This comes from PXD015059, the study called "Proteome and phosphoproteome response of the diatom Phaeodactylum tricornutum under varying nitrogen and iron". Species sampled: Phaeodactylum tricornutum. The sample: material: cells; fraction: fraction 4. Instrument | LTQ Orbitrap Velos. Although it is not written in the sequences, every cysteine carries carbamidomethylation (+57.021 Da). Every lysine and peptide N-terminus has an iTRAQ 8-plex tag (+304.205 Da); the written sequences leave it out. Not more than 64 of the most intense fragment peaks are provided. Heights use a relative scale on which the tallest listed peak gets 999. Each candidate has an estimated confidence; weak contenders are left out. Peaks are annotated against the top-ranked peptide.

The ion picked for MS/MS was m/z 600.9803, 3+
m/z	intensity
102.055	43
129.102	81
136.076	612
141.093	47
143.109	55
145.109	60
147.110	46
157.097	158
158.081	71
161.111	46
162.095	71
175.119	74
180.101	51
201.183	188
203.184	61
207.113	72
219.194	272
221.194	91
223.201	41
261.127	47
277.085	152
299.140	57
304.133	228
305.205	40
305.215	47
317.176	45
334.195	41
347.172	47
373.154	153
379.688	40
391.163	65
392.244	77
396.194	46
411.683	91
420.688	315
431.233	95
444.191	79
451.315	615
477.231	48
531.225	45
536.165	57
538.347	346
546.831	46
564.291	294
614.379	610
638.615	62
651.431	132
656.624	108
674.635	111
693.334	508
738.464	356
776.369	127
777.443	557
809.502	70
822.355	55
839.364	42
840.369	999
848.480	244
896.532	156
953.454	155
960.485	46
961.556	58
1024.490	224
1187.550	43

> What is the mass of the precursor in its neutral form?
The neutral mass is 1799.919 Da, from (m/z − 1.00728) × 3.

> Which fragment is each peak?
mz,ion
102.055,E immonium
136.076,Y immonium
261.127,internal M(+15.99)I
277.085,internal EM(+15.99)
305.215,tag ion
392.244,b1
451.315,y1
564.291,b3
614.379,y2
693.334,b4
776.369,b5-CH4SO
777.443,y3
822.355,b5-H2O
840.369,b5
848.480,y4
953.454,b6
960.485,b7-CH4SO
961.556,y5
1024.490,b7
1187.550,b8

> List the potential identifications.
SGDEM(+15.99)IAYYK
Confidence: 99%
Lower-ranked matches: n/a

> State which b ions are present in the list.
b1, b3, b4, b5, b6, b7 and b8.

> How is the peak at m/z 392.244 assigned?
m/z 392.244 corresponds to b1, i.e. the first residue (S), charge 1+.